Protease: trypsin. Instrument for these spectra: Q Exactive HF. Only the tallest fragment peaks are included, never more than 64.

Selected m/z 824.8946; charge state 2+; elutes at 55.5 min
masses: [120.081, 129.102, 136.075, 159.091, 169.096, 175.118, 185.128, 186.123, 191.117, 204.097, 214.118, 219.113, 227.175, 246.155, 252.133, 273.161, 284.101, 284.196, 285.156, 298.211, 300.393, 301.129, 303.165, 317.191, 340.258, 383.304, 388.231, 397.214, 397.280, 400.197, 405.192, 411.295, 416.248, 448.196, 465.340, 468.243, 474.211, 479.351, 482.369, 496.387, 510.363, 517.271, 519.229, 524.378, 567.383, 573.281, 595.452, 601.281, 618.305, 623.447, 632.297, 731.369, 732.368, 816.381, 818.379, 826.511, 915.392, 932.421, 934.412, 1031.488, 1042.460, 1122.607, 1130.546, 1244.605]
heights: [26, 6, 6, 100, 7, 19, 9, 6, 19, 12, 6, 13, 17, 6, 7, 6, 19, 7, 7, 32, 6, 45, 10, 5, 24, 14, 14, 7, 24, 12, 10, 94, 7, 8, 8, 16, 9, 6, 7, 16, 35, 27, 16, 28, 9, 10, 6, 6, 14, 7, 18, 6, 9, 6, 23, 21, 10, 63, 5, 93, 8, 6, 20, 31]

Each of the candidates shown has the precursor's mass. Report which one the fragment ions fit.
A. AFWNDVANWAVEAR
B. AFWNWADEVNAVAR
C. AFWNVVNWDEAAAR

(C)
Counting the matched b and y ions gives 8 for A, 7 for B and 15 for C.

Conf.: 99%
Peaks accounted for: 159.09 -> imm W | 1031.49 -> y9+ | 932.42 -> y8+ | 301.13 -> int(WN) | 1244.61 -> y11+ | 517.27 -> y5+ | 120.08 -> imm F | 818.38 -> y7+ | 1130.55 -> y10+ | 175.12 -> y1+ | 191.12 -> a2+ | 632.30 -> y6+ | 519.23 -> b4+ | 618.31 -> b5+ | 388.23 -> y4+ | 219.11 -> b2+ | 400.20 -> int(WNV) | 405.19 -> b3+ | 915.39 -> y8-NH3+ | 448.20 -> int(FWN) | 214.12 -> int(NV) | 601.28 -> b5-NH3+ | 186.12 -> int(NV-CO) | 246.16 -> y2+ | 816.38 -> p-NH3++ | 317.19 -> y3+